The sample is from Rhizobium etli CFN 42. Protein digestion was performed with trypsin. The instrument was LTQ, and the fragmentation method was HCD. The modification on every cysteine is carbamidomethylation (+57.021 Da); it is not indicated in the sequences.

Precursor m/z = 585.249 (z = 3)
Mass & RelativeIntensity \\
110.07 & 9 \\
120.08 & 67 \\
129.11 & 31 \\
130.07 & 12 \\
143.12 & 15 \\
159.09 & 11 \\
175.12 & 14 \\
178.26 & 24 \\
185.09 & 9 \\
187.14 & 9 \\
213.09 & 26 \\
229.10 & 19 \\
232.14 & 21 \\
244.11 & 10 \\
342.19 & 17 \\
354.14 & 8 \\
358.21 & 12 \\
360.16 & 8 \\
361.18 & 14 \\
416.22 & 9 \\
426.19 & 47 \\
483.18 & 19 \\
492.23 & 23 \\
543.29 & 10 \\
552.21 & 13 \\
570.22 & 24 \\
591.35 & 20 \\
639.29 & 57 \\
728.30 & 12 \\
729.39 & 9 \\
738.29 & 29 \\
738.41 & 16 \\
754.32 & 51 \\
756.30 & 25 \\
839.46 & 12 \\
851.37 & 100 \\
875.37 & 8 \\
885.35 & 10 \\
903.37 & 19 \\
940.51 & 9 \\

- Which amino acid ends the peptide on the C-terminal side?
  That is arginine (R).

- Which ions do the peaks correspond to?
  175.12	y1 +R
232.14	y2 +G
361.18	y3 +E
492.23	y4 +M
639.29	y5 +F
754.32	y6 +D
851.37	y7 +P
426.19	y7 2+
354.14	b3 +DTH
483.18	b4 +E
570.22	b5 +S
756.30	b6 +W
903.37	b7 +F
552.21	b5-H2O
738.29	b6-H2O
885.35	b7-H2O
728.30	a6
875.37	a7
185.09	internal PD-CO
213.09	internal PD
360.16	internal FPD
110.07	H immonium
120.08	F immonium
159.09	W immonium

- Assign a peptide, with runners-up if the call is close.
  #1 DTHESWFPDFMEGR: 99%